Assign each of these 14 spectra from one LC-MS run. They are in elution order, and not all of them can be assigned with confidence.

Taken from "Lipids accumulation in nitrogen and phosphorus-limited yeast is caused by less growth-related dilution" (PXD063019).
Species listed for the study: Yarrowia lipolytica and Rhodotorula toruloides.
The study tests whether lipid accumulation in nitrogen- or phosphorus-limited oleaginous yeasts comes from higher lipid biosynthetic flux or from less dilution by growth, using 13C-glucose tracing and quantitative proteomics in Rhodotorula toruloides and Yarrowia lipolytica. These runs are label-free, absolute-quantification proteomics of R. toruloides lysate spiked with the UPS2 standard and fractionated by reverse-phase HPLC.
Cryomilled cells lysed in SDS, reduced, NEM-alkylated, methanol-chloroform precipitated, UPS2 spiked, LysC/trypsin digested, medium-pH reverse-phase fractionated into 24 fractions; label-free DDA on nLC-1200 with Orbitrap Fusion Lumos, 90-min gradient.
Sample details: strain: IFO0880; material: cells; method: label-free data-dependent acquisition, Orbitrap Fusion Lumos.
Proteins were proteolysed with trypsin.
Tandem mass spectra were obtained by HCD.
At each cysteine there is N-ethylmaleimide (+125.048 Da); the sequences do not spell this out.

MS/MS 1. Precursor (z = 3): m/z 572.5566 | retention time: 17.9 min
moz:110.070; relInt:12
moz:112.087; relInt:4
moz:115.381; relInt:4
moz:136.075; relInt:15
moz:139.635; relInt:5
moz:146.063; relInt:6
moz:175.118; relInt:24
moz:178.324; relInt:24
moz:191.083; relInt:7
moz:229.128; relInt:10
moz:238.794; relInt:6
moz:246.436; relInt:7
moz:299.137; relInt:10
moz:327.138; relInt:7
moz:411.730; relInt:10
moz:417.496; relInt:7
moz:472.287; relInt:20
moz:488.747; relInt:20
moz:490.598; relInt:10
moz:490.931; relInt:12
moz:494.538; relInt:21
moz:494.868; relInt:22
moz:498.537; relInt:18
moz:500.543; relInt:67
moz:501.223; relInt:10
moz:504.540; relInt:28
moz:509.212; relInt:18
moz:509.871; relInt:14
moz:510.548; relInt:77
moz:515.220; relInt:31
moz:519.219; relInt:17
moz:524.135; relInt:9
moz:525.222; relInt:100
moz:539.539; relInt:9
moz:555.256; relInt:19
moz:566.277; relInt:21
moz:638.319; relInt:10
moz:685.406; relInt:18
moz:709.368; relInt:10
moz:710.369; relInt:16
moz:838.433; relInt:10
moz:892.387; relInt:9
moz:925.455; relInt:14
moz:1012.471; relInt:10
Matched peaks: no assignments
Candidates: unknown

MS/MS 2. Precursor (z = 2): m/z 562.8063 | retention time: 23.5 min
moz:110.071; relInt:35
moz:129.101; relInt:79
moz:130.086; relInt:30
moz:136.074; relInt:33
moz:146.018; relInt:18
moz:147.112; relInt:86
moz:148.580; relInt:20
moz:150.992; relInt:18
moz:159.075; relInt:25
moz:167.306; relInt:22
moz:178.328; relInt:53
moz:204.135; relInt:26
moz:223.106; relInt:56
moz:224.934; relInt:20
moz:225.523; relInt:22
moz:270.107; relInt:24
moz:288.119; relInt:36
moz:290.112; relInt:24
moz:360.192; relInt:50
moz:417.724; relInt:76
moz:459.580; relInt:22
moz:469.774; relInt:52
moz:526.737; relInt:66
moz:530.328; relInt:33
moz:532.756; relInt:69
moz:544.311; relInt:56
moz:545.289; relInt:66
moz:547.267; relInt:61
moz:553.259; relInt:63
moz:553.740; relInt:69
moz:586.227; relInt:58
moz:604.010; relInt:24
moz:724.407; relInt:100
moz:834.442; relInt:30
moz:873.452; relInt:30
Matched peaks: no assignments
Candidates: none found

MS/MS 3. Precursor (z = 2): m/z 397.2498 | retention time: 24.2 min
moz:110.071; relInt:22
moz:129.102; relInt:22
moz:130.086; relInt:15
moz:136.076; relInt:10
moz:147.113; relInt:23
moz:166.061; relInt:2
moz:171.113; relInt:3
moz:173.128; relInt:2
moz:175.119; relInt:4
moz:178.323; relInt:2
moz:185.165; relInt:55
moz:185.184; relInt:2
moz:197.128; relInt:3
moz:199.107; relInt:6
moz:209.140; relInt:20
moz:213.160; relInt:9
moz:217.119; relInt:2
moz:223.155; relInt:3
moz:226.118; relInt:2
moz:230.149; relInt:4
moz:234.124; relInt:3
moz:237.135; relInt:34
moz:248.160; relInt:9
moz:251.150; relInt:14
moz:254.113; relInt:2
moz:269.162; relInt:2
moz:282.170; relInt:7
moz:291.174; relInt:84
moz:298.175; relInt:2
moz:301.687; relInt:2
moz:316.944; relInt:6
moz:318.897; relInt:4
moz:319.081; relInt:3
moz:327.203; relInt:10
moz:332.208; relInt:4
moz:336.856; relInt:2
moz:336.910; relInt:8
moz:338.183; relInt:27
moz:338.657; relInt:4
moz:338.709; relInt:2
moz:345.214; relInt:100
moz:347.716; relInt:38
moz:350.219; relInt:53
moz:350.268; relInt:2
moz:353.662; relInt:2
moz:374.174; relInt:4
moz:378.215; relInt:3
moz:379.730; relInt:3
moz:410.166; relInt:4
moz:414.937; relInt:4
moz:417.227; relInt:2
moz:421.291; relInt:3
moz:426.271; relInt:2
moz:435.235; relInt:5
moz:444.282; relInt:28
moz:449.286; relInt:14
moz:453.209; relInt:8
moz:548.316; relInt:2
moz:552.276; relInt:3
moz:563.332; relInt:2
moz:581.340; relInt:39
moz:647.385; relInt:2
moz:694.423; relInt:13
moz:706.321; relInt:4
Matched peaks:
147.113	y1 +K
248.160	y2 +T
345.214	y3 +P
444.282	y4 +V
581.340	y5 +H
291.174	y5(2+)
694.423	y6 +L
347.716	y6(2+)
213.160	b2 +VL
350.219	b3 +H
449.286	b4 +V
647.385	b6 +PT
129.102	y1-H2O
130.086	y1-NH3
230.149	y2-H2O
327.203	y3-H2O
426.271	y4-H2O
563.332	y5-H2O
282.170	y5-H2O(2+)
338.709	y6-H2O(2+)
332.208	b3-H2O
185.165	a2
421.291	a4
171.113	internal PT-CO
197.128	internal VP
199.107	internal PT
209.140	internal HV-CO
223.155	internal LH-CO
237.135	internal HV
251.150	internal LH
298.175	internal VPT
435.235	internal HVPT
110.071	Imm-H
Candidates:
1. VLHVPTK	high
Precursor error: -0.9 ppm
Share of listed intensity explained: 84%

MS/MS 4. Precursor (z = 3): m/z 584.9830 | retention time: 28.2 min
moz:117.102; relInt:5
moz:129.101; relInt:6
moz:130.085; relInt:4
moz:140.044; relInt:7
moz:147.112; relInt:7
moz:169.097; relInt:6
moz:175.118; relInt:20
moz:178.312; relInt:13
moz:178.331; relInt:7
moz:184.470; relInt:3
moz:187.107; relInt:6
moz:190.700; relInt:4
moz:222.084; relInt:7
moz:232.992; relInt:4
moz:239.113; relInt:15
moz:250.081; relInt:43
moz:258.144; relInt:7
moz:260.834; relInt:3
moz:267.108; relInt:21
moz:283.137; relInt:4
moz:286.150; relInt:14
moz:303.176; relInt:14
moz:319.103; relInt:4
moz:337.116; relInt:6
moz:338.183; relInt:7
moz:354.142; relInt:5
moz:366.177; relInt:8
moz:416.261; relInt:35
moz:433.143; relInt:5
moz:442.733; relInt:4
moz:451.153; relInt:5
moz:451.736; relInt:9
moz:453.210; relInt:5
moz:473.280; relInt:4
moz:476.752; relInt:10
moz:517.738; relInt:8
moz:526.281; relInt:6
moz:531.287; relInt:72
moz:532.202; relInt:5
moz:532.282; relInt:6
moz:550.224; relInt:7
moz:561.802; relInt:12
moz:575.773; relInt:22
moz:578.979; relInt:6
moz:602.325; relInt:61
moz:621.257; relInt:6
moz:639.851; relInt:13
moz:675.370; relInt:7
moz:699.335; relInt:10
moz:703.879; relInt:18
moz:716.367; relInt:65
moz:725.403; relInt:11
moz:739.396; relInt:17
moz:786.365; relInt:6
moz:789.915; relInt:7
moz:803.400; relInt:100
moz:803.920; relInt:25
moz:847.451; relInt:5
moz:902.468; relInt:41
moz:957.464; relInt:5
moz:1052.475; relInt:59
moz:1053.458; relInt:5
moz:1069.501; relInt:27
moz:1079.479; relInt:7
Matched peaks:
147.112	y1 +K
532.282	y6
286.150	b4(2+)
476.752	b9(2+)
526.281	b10(2+) +V
561.802	b11(2+) +A
639.851	b13(2+) +VG
675.370	b14(2+) +A
703.879	b15(2+) +G
739.396	b16(2+) +A
803.920	b17(2+) +E
129.101	y1-H2O
130.085	y1-NH3
258.144	y2-H2O
789.915	y17-H2O(2+)
602.325	b12-H2O(2+)
578.979	parent-H2O(3+)
Candidates:
1. RREEPGGAVVAVGAGAEK	high
Precursor error: -0.4 ppm
Share of listed intensity explained: 23%

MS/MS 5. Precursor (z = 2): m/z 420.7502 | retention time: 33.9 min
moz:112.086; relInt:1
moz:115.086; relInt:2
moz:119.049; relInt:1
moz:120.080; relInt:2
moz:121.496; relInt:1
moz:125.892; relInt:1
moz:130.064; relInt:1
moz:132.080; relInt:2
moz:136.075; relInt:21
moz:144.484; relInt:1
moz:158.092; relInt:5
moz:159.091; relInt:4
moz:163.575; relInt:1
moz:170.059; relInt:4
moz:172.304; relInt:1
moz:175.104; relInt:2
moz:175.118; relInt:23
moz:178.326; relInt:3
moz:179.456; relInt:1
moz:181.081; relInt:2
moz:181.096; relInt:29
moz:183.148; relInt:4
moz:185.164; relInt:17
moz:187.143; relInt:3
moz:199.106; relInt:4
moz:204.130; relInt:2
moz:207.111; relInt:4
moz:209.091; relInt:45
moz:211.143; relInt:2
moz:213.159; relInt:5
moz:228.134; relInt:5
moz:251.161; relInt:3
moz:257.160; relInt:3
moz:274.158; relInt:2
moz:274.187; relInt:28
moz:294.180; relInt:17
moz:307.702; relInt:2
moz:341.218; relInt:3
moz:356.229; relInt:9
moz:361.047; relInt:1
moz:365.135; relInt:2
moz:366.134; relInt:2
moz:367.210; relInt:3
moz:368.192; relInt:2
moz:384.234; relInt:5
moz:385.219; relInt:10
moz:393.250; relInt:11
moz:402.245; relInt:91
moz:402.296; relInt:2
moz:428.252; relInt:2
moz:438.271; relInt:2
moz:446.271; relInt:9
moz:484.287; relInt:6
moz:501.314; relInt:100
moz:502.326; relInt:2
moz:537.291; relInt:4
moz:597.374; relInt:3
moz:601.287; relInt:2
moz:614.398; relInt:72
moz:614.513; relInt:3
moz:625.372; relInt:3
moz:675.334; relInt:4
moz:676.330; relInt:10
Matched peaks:
175.118	y1 +R
274.187	y2 +V
402.245	y3 +Q
501.314	y4 +V
251.161	y4(2+)
614.398	y5 +I
307.702	y5(2+)
356.229	y6(2+) +P
158.092	y1-NH3
257.160	y2-NH3
384.234	y3-H2O
385.219	y3-NH3
484.287	y4-NH3
597.374	y5-NH3
209.091	b2-H2O
199.106	a2
183.148	internal PI-CO
185.164	internal IV-CO
211.143	internal PI
213.159	internal IV
228.134	internal VQ
341.218	internal IVQ
438.271	internal PIVQ
112.086	Imm-R-NH3
Candidates:
1. EPIVQVR	high
Precursor error: -0.8 ppm
Share of listed intensity explained: 73%

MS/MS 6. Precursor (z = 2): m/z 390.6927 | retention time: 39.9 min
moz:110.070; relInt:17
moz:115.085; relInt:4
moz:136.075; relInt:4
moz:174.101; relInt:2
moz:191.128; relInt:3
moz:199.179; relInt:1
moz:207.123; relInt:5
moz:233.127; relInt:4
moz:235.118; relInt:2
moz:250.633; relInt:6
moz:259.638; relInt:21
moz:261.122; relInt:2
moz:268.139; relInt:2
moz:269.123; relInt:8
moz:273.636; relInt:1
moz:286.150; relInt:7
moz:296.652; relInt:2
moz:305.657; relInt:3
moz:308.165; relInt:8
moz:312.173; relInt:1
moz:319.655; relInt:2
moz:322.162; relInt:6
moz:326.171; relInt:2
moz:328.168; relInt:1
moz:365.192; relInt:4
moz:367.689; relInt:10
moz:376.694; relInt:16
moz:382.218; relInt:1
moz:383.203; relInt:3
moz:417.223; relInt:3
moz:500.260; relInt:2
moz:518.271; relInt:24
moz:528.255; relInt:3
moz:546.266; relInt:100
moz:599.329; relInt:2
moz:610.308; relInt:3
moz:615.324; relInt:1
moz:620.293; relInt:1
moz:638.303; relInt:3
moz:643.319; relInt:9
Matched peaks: no assignments
Candidates: unidentified

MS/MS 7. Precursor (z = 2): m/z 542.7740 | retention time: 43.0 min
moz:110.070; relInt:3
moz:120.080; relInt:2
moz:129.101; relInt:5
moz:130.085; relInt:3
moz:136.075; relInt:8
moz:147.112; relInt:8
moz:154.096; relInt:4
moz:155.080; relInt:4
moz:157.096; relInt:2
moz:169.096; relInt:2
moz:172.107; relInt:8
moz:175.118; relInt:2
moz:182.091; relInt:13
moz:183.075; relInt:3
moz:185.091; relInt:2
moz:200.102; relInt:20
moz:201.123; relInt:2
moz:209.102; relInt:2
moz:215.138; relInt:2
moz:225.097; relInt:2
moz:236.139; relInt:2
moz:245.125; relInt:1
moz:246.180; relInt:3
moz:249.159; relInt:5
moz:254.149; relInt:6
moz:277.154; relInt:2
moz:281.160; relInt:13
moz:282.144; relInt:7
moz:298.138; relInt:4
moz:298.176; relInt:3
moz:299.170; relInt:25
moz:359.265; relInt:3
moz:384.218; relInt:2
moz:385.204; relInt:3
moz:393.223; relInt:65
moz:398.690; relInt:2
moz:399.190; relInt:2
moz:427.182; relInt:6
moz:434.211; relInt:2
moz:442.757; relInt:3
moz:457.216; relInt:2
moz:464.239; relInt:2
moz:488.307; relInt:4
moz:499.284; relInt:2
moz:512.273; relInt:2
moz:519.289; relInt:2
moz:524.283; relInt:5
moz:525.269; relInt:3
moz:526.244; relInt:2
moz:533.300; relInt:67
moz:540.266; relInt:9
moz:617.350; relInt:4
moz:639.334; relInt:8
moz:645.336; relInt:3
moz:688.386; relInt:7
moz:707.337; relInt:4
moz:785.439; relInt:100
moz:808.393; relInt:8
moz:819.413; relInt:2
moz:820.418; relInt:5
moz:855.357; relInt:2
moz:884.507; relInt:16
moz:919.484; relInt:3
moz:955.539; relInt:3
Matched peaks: no assignments
Candidates: none found

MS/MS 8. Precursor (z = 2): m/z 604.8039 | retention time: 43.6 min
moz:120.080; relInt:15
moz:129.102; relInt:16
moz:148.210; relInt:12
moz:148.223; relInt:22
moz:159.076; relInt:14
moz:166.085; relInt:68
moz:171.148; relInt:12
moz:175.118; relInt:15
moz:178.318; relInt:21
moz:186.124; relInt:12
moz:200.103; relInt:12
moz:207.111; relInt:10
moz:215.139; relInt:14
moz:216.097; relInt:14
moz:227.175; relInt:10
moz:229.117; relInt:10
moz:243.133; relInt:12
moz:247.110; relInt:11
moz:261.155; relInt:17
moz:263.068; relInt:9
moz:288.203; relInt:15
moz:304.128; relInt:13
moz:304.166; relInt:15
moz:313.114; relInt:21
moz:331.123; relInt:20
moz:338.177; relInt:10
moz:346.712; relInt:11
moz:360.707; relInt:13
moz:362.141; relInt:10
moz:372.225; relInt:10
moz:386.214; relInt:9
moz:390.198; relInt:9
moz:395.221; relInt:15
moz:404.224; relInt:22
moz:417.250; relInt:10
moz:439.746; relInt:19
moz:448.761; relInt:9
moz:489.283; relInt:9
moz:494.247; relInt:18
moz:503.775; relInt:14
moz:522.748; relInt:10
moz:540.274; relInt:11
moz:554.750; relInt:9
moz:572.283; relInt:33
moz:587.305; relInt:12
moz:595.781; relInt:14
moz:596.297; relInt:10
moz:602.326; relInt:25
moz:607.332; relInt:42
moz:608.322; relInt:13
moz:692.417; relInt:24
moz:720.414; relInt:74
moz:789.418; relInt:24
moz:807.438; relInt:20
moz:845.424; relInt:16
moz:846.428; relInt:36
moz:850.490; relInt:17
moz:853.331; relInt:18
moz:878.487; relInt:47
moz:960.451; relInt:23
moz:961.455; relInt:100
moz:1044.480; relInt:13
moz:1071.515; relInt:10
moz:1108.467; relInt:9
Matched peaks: no assignments
Candidates: none found

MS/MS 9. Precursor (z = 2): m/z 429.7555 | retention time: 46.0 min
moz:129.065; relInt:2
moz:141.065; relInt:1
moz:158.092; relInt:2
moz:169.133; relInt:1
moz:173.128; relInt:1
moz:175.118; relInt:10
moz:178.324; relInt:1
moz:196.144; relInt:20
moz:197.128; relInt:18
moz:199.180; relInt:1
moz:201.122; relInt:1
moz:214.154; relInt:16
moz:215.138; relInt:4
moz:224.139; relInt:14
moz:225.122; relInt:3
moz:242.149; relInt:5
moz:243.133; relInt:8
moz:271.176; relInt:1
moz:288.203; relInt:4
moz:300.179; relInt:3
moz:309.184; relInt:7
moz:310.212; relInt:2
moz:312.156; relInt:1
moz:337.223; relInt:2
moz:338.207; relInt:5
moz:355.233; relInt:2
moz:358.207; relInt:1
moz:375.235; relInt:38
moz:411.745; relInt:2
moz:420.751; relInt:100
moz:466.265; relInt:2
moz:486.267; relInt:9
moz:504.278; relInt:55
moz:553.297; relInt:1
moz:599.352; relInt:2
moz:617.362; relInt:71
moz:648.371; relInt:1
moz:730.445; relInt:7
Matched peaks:
175.118	y1 +R
288.203	y2 +L
375.235	y3 +S
504.278	y4 +E
617.362	y5 +L
309.184	y5(2+)
730.445	y6 +L
242.149	b2 +QL
355.233	b3 +L
158.092	y1-NH3
271.176	y2-NH3
358.207	y3-NH3
486.267	y4-H2O
599.352	y5-H2O
300.179	y5-H2O(2+)
224.139	b2-H2O
225.122	b2-NH3
337.223	b3-H2O
338.207	b3-NH3
466.265	b4-H2O
553.297	b5-H2O
214.154	a2
420.751	parent-H2O(2+)
173.128	internal SL-CO
201.122	internal SL
215.138	internal LE-CO
243.133	internal LE
Candidates:
1. QLLESLR	high
Precursor error: -0.7 ppm
Share of listed intensity explained: 88%

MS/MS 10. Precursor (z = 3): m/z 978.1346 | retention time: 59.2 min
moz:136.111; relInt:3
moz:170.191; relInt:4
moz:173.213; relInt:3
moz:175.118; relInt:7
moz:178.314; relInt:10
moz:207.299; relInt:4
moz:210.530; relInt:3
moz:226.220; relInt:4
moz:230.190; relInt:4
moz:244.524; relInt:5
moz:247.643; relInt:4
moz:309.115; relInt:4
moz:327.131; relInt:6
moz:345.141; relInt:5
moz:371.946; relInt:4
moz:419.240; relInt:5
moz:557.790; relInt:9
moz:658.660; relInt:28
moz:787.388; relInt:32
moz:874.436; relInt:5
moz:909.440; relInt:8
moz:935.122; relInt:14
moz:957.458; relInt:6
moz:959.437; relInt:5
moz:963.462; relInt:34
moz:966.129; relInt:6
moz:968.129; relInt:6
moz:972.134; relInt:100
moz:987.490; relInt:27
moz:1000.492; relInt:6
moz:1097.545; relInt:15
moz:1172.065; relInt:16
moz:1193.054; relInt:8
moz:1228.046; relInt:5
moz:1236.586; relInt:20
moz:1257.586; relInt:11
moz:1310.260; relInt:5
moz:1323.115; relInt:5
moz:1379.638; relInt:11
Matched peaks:
175.118	y1 +R
419.240	y3 +ML
557.790	y9(2+)
909.440	y15(2+)
987.490	y16(2+) +R
935.122	y24(3+)
345.141	b3 +ESQ
959.437	b9
1193.054	b21(2+)
1257.586	b22(2+) +E
1323.115	b23(2+) +M
1379.638	b24(2+) +L
1000.492	y8-NH3
1097.545	y9-NH3
1172.065	y20-NH3(2+)
1236.586	y21-NH3(2+)
327.131	b3-H2O
972.134	parent-H2O(3+)
Candidates:
1. ESQVEGTLDRPSTMWTPPSREEMLR	high
Precursor error: -1.2 ppm
Share of listed intensity explained: 61%

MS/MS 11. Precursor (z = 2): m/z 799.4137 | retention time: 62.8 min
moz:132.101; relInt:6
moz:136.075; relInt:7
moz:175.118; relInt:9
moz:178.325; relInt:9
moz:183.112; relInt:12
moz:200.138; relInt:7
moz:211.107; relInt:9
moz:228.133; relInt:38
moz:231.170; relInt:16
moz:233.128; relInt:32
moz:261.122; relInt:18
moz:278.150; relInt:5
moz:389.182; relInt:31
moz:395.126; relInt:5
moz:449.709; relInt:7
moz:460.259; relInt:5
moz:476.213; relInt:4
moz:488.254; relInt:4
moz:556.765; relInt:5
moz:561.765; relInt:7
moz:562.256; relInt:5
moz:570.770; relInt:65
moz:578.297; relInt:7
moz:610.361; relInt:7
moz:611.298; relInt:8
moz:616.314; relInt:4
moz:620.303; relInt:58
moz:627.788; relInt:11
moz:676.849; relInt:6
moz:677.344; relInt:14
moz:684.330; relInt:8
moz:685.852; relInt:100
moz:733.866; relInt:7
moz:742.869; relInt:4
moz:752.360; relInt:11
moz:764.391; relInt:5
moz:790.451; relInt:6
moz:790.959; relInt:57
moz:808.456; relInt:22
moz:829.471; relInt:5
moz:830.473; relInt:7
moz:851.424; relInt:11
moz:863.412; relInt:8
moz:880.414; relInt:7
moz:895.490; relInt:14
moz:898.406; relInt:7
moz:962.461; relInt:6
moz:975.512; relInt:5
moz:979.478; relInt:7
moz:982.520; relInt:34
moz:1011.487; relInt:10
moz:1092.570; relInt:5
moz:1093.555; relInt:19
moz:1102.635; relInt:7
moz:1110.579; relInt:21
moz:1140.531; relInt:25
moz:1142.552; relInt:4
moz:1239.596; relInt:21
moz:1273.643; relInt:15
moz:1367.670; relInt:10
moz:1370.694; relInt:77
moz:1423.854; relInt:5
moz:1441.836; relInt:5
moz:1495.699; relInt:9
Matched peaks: no assignments
Candidates: unknown

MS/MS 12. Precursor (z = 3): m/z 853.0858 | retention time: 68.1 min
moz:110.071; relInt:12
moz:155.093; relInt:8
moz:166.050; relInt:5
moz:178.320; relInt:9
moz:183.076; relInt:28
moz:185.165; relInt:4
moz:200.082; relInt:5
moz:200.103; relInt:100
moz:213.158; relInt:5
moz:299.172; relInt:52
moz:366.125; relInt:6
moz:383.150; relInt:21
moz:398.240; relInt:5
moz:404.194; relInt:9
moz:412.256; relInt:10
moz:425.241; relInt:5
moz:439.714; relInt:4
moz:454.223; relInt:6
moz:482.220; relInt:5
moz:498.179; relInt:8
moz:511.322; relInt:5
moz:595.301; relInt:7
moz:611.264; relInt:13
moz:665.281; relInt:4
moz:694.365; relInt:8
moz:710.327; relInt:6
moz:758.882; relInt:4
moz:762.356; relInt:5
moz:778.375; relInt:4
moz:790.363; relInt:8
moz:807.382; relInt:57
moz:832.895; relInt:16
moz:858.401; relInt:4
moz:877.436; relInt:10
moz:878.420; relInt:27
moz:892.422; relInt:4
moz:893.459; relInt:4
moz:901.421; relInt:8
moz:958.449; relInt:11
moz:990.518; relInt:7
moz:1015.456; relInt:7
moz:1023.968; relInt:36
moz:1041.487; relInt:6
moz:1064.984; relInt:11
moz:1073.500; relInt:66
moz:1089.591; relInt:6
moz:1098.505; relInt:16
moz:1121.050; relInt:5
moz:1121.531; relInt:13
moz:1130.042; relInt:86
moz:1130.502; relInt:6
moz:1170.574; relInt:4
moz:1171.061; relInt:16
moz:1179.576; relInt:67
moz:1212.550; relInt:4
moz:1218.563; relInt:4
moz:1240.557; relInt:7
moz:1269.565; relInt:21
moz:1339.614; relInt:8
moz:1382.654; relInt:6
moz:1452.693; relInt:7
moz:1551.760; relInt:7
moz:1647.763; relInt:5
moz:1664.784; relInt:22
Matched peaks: no assignments
Candidates: no confident match

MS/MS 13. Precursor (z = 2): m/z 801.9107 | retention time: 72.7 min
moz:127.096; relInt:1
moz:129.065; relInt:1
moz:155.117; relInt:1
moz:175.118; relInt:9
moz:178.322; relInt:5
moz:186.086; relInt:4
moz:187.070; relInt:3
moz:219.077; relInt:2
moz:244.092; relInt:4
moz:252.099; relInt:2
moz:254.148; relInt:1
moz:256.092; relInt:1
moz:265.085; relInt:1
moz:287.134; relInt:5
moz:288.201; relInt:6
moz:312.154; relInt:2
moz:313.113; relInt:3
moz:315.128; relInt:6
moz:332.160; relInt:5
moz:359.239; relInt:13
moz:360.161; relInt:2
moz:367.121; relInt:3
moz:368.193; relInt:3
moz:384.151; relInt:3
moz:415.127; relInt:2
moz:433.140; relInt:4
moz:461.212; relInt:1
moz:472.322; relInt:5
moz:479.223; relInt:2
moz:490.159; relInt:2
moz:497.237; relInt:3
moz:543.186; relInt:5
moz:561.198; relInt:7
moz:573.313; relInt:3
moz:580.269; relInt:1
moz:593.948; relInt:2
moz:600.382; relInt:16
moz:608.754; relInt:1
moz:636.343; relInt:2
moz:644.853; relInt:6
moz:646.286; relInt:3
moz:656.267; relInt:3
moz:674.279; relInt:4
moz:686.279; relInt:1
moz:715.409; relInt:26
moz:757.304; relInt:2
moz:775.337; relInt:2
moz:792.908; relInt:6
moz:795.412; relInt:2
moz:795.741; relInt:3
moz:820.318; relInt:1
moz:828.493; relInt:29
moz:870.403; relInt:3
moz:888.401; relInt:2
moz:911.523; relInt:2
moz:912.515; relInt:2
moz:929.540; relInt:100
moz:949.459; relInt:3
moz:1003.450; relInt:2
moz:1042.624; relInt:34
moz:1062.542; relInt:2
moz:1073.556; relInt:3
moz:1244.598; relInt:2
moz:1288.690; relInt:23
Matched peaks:
175.118	y1 +R
288.201	y2 +L
359.239	y3 +A
472.322	y4 +I
600.382	y5 +Q
1003.450	b8
1244.598	b10 +QI
792.908	parent-H2O(2+)
Candidates:
1. SDCKEITTQIALR	low

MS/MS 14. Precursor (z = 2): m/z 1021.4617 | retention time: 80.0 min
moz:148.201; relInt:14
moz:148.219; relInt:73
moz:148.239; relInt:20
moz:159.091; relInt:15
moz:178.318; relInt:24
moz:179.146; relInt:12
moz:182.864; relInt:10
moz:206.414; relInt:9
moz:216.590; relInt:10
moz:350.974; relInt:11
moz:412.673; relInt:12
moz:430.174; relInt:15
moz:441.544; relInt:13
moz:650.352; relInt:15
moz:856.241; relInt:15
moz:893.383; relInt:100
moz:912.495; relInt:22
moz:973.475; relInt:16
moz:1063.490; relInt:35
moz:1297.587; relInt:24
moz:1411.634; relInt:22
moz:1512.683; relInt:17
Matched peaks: no assignments
Candidates: unidentified
Some peaks fit a peptide that may have been co-isolated: GGWEVTNSFAVPFEEDEK (2+, m/z 1020.96): b4 430.174, y7 893.383, y9 1063.490, y11 1297.587, y12 1411.634, y13 1512.683